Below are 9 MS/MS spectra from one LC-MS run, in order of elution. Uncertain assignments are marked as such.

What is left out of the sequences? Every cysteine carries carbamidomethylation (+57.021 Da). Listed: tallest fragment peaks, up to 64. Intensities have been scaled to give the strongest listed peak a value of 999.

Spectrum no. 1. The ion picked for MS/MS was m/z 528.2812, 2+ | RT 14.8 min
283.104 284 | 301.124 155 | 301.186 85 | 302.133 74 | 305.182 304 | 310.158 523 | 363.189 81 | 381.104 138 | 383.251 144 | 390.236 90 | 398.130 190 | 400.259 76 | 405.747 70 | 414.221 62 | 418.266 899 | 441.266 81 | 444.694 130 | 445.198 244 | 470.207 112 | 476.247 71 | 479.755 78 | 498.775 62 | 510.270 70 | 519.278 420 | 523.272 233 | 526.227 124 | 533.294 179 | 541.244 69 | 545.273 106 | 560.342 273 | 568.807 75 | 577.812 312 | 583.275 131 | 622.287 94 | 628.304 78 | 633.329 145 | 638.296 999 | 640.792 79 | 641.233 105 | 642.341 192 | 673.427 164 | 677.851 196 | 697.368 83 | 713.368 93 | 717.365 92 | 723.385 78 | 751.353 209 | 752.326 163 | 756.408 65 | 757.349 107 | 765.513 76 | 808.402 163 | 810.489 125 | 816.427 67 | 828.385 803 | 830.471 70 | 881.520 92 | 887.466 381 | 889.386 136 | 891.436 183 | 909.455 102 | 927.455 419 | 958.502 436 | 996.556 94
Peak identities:
305.182 y3
541.244 b5
808.402 b8
909.455 b9
891.436 b9-18
519.278 precursor-18^2
Leading candidate: MPPQSLPGTK
Estimated probability: 35%
Competing matches: none of these [65%]
Neutral mass: 1054.548 Da

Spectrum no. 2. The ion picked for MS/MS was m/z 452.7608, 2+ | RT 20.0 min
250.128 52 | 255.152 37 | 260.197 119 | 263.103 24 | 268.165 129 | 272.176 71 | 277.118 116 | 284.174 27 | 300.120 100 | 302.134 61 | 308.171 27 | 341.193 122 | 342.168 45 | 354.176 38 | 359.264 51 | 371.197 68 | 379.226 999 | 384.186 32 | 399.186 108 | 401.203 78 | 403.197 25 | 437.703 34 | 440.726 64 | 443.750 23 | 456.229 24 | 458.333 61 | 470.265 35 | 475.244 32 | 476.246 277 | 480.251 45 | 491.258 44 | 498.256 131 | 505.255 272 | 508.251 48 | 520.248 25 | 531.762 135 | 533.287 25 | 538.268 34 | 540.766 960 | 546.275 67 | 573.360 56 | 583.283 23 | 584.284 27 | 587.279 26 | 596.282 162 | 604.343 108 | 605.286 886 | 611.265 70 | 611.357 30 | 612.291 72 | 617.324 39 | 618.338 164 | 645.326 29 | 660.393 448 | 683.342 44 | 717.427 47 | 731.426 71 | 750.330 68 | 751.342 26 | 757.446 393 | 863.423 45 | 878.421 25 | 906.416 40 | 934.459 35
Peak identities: no ion series assigned
Leading candidate: no reliable match
Neutral mass: 903.507 Da

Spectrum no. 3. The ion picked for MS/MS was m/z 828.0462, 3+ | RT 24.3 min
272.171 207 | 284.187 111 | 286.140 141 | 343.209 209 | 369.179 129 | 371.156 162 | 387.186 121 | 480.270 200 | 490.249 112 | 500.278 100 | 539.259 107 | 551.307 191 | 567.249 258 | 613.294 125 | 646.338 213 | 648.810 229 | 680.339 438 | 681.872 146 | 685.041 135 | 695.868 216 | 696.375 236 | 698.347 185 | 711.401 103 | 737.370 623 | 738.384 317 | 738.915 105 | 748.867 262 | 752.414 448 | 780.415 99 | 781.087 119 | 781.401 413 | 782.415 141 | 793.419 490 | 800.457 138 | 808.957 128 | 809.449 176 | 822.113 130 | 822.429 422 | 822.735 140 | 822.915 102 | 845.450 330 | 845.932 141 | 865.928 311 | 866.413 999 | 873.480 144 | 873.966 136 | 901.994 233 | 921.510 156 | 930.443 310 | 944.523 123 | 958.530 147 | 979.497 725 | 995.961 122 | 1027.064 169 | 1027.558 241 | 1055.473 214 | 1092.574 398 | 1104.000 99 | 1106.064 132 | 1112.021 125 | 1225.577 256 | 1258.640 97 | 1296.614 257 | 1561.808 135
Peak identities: no ion series assigned
Leading candidate: unassigned
Neutral mass: 2481.117 Da
Several fragments fit a peptide of similar m/z: AASEAHLLKPGTDVLLEGEAHAPR (3+), giving y2 272.171, y3 343.209, y4 480.270, y5 551.307, b6 567.249, b7 680.339, y7 737.370, b8 793.419, y8 866.413, b9 921.510, y9 979.497, y10 1092.574

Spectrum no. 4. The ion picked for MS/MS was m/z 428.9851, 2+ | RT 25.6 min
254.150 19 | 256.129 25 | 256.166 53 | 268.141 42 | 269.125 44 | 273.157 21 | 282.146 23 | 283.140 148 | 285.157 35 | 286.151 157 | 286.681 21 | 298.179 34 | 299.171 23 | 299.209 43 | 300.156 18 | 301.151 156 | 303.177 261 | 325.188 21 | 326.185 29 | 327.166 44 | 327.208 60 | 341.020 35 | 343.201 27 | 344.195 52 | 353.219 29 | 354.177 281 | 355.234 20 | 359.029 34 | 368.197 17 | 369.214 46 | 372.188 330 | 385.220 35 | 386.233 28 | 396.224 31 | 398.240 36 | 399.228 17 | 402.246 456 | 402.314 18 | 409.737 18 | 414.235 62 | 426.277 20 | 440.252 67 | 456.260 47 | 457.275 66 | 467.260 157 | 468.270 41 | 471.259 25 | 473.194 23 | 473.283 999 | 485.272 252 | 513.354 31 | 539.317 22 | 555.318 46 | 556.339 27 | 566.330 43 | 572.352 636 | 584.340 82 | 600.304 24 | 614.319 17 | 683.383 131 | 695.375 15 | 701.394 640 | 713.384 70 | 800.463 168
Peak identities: no ion series assigned
Leading candidate: no peptide assigned
Neutral mass: 855.956 Da
Several fragments fit a peptide of similar m/z: SAAAALVEVAVQR (3+), giving b4 301.151, y2 303.177, b5 372.188, y3 402.246, y4 473.283, b6 485.272, y5 572.352, b7 584.340, y6 701.394, b8 713.384, y7 800.463

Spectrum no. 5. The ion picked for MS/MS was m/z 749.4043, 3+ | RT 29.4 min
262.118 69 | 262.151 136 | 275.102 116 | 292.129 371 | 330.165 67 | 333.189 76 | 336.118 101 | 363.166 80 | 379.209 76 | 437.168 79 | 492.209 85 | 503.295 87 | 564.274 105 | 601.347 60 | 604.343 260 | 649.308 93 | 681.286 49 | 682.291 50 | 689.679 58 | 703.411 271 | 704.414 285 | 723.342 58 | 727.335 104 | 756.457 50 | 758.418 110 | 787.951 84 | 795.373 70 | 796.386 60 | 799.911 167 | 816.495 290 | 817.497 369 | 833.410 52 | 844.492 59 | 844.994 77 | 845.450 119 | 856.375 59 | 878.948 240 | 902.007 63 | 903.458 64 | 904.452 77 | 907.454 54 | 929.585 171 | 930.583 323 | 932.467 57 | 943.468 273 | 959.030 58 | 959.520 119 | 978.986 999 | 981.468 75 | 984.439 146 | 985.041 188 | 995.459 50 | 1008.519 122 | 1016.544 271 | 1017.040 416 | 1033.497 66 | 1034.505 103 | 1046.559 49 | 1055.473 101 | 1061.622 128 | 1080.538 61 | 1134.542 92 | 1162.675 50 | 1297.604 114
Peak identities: no ion series assigned
Leading candidate: unknown
Neutral mass: 2245.191 Da
Several fragments fit a peptide of similar m/z: YGDTMLLVTAVSAR (2+), giving y3 333.189, b3 336.118, b4 437.168, y5 503.295, y6 604.343, y7 703.411, y8 816.495

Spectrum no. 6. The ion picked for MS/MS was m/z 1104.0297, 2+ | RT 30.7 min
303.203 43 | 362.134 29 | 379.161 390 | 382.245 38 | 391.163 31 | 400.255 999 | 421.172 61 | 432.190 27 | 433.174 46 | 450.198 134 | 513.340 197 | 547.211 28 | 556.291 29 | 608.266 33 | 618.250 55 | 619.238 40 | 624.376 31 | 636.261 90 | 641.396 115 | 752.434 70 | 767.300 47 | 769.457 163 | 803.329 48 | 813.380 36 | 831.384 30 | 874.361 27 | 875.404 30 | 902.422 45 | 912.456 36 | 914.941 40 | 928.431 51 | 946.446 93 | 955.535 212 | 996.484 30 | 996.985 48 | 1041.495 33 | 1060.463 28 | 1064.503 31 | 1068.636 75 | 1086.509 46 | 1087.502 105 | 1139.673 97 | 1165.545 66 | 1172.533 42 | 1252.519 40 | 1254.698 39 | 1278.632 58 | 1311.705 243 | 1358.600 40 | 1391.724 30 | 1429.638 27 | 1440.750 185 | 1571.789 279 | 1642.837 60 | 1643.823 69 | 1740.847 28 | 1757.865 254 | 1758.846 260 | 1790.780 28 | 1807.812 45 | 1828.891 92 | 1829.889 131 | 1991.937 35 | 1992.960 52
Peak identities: no ion series assigned
Leading candidate: unassigned
Neutral mass: 2206.045 Da
Several fragments fit a peptide of similar m/z: SQYANAMEGDALWQQLPVGK (2+), giving y3 303.203, b3 379.161, y4 400.255, b4 450.198, y5 513.340, y6 641.396, y7 769.457, y8 955.535, y12 1311.705, y13 1440.750, y14 1571.789

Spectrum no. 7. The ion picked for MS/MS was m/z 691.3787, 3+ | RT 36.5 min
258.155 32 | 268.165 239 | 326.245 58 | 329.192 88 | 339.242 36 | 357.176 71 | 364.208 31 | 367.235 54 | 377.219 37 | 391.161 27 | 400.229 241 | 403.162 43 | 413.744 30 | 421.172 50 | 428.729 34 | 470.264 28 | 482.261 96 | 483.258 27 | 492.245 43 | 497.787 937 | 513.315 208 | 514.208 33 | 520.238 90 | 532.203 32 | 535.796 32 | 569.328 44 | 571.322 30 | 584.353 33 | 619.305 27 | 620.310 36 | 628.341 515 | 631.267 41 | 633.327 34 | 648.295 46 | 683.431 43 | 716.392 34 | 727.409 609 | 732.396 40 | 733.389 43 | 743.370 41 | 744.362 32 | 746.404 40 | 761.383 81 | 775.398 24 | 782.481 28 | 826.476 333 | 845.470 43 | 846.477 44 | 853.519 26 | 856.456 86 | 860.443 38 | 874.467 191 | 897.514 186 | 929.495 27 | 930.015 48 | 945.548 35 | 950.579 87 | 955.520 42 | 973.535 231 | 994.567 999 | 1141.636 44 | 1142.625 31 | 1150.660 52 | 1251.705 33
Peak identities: no ion series assigned
Leading candidate: no confident match
Neutral mass: 2071.114 Da

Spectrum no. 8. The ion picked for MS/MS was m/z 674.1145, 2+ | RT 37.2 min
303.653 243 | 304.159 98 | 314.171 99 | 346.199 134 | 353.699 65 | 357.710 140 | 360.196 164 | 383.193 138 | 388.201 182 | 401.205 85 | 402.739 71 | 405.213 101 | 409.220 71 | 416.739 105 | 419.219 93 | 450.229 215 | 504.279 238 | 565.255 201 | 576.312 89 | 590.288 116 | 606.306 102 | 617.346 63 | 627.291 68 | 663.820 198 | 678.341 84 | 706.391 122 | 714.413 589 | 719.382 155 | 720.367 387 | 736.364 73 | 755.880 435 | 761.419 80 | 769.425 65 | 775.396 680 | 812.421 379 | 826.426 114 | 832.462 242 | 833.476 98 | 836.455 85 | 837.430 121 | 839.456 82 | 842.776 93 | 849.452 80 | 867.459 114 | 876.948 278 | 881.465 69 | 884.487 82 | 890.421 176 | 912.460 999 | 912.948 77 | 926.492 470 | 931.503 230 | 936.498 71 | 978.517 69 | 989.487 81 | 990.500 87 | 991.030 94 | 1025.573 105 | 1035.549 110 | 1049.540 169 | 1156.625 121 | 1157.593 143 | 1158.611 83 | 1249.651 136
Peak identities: no ion series assigned
Leading candidate: not identified
Neutral mass: 1346.214 Da
Several fragments fit a peptide of similar m/z: AGKPHDLLPLSGLTHMVPDPLVTER (4+), giving y2 304.159, y4 504.279, y6 714.413, b7 719.382, b8 832.462, y8 926.492

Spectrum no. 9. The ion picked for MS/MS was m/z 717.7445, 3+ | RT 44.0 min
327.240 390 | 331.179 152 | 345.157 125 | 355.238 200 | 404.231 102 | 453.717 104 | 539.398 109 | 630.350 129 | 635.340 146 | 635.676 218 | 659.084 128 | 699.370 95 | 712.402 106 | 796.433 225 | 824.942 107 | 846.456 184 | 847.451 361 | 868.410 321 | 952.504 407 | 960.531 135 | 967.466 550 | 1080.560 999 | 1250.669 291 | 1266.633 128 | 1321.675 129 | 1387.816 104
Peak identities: no ion series assigned
Leading candidate: not identified
Neutral mass: 2150.212 Da

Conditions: Organism of origin: Myxococcus xanthus. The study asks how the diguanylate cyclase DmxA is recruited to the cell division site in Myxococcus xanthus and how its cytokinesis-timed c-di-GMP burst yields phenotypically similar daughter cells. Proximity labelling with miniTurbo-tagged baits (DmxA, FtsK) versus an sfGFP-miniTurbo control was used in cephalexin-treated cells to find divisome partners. Sample conditions: material: cells; treatment: biotin 100 µM and cephalexin 35 µg/ml; time: 4 h; medium: 1% CTT liquid medium; extract: streptavidin enrichment of biotinylated proteins, on-bead tryptic digest. For digestion, trypsin was used. The mass spectrometer used was Orbitrap Exploris 480, with HCD as the fragmentation method.